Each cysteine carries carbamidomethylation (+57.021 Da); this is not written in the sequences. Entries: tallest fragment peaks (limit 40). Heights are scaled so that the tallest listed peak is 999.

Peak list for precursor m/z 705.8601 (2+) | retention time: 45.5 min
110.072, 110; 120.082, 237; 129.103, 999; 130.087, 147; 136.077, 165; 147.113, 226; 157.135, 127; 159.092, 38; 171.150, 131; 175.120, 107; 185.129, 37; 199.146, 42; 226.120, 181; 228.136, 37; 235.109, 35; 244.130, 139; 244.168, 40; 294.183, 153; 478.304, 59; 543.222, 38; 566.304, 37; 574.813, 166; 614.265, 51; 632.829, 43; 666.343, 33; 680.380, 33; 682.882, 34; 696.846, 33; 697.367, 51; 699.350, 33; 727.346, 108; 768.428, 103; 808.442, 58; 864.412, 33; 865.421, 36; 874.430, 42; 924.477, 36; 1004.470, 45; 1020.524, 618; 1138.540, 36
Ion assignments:
y1 147.113
y2 294.183
y4 478.304
y6 680.380
y7 808.442
y9 1020.524
y10^2+ 574.813
y1-18 129.103
y1-17 130.087
y10-17^2+ 566.304
a2 235.109
int(PDQMA) 543.222
int(PDQMAA) 614.265
F immonium 120.082
Leading candidate: FDKPDQMAALFK
Confidence in the match: 0.99
Other candidates: none
Modified residues: none | Chemical formula: C65H99N15O18S | Mass error: +3.1 ppm | Precursor neutral mass: 1409.706 Da | Order not fixed by the main ion series: F1-D2, P4-D5, M7-A8, A9-L10

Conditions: The sample derives from Homo sapiens. The technique used to fragment the peptides was HCD.